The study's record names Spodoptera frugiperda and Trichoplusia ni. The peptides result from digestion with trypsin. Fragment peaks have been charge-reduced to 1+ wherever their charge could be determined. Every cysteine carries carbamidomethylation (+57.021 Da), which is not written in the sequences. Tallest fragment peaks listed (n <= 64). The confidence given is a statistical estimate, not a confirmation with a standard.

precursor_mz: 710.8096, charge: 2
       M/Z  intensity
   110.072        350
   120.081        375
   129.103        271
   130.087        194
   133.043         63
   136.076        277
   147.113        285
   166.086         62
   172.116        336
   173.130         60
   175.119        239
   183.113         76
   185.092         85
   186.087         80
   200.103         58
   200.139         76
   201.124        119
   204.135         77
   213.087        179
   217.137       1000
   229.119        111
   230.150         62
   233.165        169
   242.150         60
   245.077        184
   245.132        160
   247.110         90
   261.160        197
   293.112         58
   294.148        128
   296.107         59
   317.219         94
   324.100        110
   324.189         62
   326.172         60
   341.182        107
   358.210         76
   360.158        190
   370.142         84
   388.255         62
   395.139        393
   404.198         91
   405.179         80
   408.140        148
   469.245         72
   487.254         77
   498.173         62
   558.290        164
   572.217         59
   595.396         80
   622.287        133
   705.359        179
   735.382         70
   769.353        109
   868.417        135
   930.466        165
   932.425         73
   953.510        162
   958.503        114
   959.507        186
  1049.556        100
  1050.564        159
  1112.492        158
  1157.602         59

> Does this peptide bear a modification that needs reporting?
Yes, the following: oxidation on M10.

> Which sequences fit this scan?
MLDEYFAEQM[Oxidation]K
Assignment confidence: 99%

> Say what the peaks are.
120.081 = immonium F, 129.103 = y1-H2O, 130.087 = y1-NH3, 136.076 = immonium Y, 147.113 = y1, 217.137 = a2, 230.150 = y2-CH4SO, 245.132 = b2, 294.148 = y2, 358.210 = y3-CH4SO, 360.158 = b3, 404.198 = y3-H2O, 405.179 = y3-NH3, 408.140 = DEY internal, 487.254 = y4-CH4SO, 558.290 = y5-CH4SO, 622.287 = y5, 705.359 = y6-CH4SO, 769.353 = y6, 868.417 = y7-CH4SO, 932.425 = y7, 1112.492 = y9-CH4SO

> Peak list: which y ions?
y1, y2, y5, y6 and y7.

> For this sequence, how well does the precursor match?
The m/z should be 710.8098 in theory, so the error is -0.3 ppm.

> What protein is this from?
RNA helicase (LOC118277106, A0A9R0EQ90, Spodoptera frugiperda), residues 330 to 340 (shared; other genes: 2).